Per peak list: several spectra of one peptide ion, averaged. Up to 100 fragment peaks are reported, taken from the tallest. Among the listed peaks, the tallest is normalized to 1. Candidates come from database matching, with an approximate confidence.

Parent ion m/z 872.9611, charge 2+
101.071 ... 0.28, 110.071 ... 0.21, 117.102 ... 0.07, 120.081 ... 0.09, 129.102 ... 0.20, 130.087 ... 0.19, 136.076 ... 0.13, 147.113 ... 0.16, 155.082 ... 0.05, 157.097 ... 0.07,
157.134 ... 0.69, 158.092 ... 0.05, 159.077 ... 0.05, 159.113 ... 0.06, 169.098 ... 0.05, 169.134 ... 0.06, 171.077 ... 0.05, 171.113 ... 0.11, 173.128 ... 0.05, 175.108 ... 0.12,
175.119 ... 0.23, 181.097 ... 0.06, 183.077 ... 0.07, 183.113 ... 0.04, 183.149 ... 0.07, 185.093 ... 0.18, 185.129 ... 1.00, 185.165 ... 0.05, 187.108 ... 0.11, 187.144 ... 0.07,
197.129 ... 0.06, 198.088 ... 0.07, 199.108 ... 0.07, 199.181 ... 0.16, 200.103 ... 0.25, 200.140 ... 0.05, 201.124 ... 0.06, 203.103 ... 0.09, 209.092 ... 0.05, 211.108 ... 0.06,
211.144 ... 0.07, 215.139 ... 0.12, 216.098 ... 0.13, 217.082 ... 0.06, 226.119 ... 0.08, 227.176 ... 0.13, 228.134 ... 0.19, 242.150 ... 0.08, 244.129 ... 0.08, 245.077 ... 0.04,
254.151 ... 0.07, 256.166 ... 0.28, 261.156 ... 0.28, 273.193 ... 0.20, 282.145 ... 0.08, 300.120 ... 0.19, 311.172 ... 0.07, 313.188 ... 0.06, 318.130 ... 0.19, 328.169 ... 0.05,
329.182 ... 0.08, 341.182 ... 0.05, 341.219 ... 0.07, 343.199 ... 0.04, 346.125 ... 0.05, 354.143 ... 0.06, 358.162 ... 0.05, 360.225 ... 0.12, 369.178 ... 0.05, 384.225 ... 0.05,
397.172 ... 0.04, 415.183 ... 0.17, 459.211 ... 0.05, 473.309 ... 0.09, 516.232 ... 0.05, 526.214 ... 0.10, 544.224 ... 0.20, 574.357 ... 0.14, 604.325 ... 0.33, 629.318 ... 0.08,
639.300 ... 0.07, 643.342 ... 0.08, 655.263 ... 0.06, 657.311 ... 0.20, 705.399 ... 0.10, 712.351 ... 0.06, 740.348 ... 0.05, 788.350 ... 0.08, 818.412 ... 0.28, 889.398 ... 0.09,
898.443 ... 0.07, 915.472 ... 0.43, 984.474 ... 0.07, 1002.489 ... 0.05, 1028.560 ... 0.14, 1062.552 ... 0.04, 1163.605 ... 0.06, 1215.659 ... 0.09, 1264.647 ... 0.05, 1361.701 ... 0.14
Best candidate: ALAQPTTDELMTLVNK 0.99
Mods: none
Explained intensity: 43%
Backbone bonds with an ion: 12 of 15
From protein: Phosphoenolpyruvate-protein phosphotransferase (ptsI, P08839)
Residues: 552-567
Assigned peaks: 147.113 -> y(1) +K | 261.156 -> y(2) +N | 360.225 -> y(3) +V | 473.309 -> y(4) +L | 574.357 -> y(5) +T | 705.399 -> y(6) +M | 1062.552 -> y(9) +DEL | 1163.605 -> y(10) +T | 1264.647 -> y(11) +T | 1361.701 -> y(12) +P | 185.129 -> b(2) +AL | 256.166 -> b(3) +A | 384.225 -> b(4) +Q | 129.102 -> y(1)-H2O | 130.087 -> y(1)-NH3 | 244.129 -> y(2)-NH3 | 343.199 -> y(3)-NH3 | 157.134 -> a(2) | 300.120 -> int(TTD-H2O) | 313.188 -> int(LAQ) | 318.130 -> int(TTD) | 346.125 -> int(TDE) | 358.162 -> int(DEL) | 415.183 -> int(PTTD) | 459.211 -> int(TDEL) | 544.224 -> int(PTTDE) | 657.311 -> int(PTTDEL) | 101.071 -> imm(Q)

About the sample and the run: Organism(s): Escherichia coli. Fragmentation used: HCD.